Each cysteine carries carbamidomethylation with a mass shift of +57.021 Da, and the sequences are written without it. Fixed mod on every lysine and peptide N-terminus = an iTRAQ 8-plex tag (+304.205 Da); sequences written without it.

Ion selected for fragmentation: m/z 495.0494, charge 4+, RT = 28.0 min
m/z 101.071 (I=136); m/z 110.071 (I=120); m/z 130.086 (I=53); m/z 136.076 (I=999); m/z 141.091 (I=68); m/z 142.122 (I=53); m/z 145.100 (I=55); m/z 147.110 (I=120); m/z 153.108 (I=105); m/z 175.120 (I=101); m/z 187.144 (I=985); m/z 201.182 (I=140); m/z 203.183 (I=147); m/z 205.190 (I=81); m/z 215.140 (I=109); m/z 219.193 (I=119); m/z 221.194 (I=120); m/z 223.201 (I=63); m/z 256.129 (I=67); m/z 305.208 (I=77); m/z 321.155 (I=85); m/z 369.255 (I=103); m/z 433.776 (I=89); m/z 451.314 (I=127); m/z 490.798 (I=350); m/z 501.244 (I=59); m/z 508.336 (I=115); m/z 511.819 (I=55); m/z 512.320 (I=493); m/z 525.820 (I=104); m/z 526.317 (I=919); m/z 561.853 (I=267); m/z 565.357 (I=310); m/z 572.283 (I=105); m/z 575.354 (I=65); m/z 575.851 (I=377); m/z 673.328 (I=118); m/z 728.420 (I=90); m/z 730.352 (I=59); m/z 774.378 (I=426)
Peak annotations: 451.314: y1, 508.336: y2, 565.357: y3, 728.420: y4, 369.255: b1 2+, 433.776: b2 2+, 490.798: b4 2+, 526.317: b5 2+, 575.851: b6 2+, 136.076: Imm-Y, 305.208: whole tag
Proposed peptides:
#1 KEGGAVVYGGK: firm, 99%
Calculated mass: 1976.1823 Da | Error: -7.0 ppm | Backbone bonds with an ion: 9 of 10 | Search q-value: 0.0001 | Observed mass: 1976.168 Da | Order taken from the database: none

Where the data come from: The sample analysed here came from Capra hircus. Sample details: strain: Anhui white goat; material: ovary; itraq mix: prepubertal and pubertal ovaries. Enzyme used for proteolysis: trypsin. The instrument in this experiment was Q Exactive HF.